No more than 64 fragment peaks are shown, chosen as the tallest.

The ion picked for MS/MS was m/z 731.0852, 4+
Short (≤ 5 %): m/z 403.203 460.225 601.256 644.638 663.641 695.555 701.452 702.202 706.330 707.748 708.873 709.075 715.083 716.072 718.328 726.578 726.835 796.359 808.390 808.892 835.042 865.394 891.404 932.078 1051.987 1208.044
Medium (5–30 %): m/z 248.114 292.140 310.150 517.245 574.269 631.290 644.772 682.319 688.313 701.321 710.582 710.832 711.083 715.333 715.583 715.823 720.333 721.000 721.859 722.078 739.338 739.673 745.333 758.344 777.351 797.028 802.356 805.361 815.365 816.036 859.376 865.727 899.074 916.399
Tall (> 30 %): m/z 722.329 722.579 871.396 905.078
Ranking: {"AHTPTPGIYM(ox)GRPTHSGGGGGGGGGGGGGGGGGGR": "85%", "something else": "15%"}
Modified residues: oxidation on M10
Monoisotopic mass: 2920.3131 Da
Precursor mass error: -0.5 ppm
Matched intensity: 44%
Backbone bonds with an ion: 15 of 34
Organism: Mus musculus
Fragment assignments: 871.40 is y32+++, 905.08 is y33+++, 805.36 is y30+++, 631.29 is y9, 802.36 is y12, 715.58 is precursor-CH4SO++++ 2nd isotope, 644.77 is y20++, 688.31 is y10, 745.33 is y11, 310.15 is b3, 574.27 is y8, 292.14 is b3-H2O, 859.38 is y13, 715.33 is precursor-CH4SO++++ isotope, 916.40 is y14, 517.25 is y7, 460.23 is y6, 715.08 is precursor-CH4SO++++, 808.89 is b15-NH3++, 601.26 is y19++, 808.39 is b15-H2O++, 726.58 is precursor-H2O++++, 403.20 is y5, 726.84 is precursor-NH3++++

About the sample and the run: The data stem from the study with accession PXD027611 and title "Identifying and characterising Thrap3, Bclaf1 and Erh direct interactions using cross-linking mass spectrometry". organism=Mus musculus. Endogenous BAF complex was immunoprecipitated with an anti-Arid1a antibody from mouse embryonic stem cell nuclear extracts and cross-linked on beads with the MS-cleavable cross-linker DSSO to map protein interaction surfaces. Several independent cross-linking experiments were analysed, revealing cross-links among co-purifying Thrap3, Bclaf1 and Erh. Cleavage enzyme: trypsin. Run on Orbitrap Fusion Lumos, fragmented with CID.